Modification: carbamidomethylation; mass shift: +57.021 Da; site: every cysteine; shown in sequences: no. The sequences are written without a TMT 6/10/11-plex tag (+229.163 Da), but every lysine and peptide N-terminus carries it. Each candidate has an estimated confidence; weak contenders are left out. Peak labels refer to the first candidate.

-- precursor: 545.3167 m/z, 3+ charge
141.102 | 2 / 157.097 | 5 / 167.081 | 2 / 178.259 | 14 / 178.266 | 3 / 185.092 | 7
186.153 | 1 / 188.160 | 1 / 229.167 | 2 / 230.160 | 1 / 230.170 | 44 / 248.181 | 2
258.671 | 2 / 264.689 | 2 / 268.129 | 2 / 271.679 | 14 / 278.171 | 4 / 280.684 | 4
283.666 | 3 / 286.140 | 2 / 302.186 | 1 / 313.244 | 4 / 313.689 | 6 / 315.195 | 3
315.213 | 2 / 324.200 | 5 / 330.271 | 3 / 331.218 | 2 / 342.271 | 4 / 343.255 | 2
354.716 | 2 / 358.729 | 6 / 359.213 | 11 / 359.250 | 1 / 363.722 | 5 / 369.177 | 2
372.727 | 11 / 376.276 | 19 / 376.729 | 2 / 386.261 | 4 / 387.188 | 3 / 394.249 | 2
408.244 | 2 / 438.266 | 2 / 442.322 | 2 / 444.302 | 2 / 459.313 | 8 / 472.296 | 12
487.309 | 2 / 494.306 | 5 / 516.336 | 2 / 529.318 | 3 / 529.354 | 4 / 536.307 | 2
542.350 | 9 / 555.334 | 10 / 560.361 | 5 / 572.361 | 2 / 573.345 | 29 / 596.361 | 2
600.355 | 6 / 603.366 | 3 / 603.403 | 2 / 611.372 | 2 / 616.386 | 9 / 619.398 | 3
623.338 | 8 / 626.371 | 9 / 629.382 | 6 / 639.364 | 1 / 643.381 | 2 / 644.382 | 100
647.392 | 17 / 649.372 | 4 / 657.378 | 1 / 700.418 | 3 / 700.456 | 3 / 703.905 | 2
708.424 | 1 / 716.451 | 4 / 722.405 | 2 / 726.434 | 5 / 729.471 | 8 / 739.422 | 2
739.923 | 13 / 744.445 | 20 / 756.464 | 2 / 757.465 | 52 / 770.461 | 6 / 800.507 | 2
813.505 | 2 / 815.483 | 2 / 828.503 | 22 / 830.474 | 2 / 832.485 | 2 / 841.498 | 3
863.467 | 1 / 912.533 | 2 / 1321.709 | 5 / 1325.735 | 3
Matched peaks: {"376.276": "y1 +K", "536.307": "y2 +C", "623.338": "y3 +S", "722.405": "y4 +V", "343.255": "b1 +I", "442.322": "b2 +V", "529.354": "b3 +S", "770.461": "b6 +PSG", "841.498": "b7 +A", "912.533": "b8 +A", "359.250": "y1-NH3", "813.505": "a7", "230.170": "whole tag"}
Ranked matches:
* IVSPSGAAVSCK	0.90
Chemical formula: C65[13C]8H126N16[15N]2O21S
Theoretical neutral mass: 1632.9275 Da
Error: +0.5 ppm
Backbone bonds with an ion: 9 of 11
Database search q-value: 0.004
Order not shown by the fragments: P4-G6

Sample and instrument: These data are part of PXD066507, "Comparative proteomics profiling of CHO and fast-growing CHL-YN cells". Sample species: Cricetulus griseus. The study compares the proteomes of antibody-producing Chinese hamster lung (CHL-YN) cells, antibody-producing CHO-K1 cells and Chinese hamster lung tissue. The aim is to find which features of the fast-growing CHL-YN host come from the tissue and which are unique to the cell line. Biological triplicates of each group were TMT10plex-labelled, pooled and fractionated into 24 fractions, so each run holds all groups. Conditions of this sample: tmt channels: CHO-K1-IgG cells, CHL-YN-IgG cells, lung tissue (triplicates); fraction: 12. enzyme=trypsin. Data were collected with HCD fragmentation on Orbitrap Fusion Lumos.